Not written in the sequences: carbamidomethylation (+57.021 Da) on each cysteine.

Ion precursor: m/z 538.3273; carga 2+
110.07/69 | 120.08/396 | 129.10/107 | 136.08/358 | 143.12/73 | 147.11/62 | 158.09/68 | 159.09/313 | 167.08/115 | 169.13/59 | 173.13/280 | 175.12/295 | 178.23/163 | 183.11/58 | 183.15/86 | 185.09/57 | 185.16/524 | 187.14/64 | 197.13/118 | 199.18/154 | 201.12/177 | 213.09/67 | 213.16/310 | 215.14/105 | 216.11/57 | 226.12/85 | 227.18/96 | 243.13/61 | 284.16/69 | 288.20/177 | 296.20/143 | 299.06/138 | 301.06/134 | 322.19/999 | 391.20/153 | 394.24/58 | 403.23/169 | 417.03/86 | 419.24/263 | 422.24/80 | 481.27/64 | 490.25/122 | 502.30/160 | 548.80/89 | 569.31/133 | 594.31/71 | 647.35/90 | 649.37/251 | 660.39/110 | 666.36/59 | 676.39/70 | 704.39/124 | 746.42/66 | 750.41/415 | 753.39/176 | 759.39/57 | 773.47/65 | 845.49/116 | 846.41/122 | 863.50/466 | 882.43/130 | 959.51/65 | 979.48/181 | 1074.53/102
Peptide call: LVLTFVDRL, 99%
Mods: none
Molecular formula: C51H86N12O13
Monoisotopic mass: 1074.6437 Da
Error: -3.4 ppm
Matched intensity: 29%
Bond coverage: 6 of 8
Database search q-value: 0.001
Source protein: Cartilage intermediate layer protein 1 (CILP, O75339)
Residues the ladder does not order: L1-V2, R8-L9
Ions assigned: 288.20: y2 +RL; 403.23: y3 +D; 502.30: y4 +V; 649.37: y5 +F; 750.41: y6 +T; 863.50: y7 +L; 213.16: b2 +LV; 845.49: y7-H2O; 185.16: a2; 120.08: F immonium

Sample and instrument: The biological source of the sample is Homo sapiens. Conditions of this sample: material: annulus fibrosus; treatment: ex vivo explant culture with heavy arginine and lysine in hypoxia (1% oxygen); time: 7 days; medium: arginine- and lysine-free alpha-MEM with 10% dialysed FBS, Arg6 and Lys4. The digestion used trypsin. Spectra from Orbitrap Fusion Lumos, fragmentation method HCD.